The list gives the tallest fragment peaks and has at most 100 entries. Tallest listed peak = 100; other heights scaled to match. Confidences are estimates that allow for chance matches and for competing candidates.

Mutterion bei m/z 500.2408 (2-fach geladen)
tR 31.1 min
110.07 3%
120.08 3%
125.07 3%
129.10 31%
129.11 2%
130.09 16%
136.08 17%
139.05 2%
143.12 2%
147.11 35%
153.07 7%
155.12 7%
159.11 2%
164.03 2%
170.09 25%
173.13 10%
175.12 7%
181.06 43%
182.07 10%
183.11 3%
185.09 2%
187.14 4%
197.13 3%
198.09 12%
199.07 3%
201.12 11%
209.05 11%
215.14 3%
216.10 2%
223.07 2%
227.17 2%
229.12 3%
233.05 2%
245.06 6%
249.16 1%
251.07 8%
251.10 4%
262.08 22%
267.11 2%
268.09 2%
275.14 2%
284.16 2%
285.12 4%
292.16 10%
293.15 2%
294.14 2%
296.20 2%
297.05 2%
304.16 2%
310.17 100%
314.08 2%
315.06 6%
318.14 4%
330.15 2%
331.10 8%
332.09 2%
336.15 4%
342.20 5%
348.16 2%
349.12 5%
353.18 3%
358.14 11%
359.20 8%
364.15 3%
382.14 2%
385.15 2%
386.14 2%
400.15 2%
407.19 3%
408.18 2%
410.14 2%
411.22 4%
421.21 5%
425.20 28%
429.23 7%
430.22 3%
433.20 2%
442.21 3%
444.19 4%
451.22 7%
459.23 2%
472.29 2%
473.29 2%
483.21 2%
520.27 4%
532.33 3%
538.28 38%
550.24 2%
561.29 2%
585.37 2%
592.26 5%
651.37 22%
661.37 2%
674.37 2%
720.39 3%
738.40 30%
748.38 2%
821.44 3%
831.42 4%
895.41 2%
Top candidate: NM[Oxidation]SILDYK (0.99)
Theoretical neutral mass: 998.4743 Da
Error: -7.2 ppm
Measured neutral mass: 998.467 Da
Residues the ladder does not order: N1-M2
Matched peaks: y2 (310.17), y4 (538.28), y1 (147.11), y1-18 (129.10), y6 (738.40), y3 (425.20), y5 (651.37), b2 (262.08), imm(Y) (136.08), y1-17 (130.09), b2-64 (198.09), internal SI (201.12), y2-18 (292.16), internal SI-28 (173.13), b3-18 (331.10), internal SILD (429.23), b2-17 (245.06), internal ILD (342.20), b3 (349.12), y4-18 (520.27), b3-64 (285.12), b4-18 (444.19), internal LD (229.12), y6-18 (720.39), y3-18 (407.19), internal SI-18 (183.11), y2-17 (293.15), b3-17 (332.09), internal IL (227.17)

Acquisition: The digest was prepared with trypsin. Precursors were fragmented using HCD; instrument: Orbitrap Exploris 480.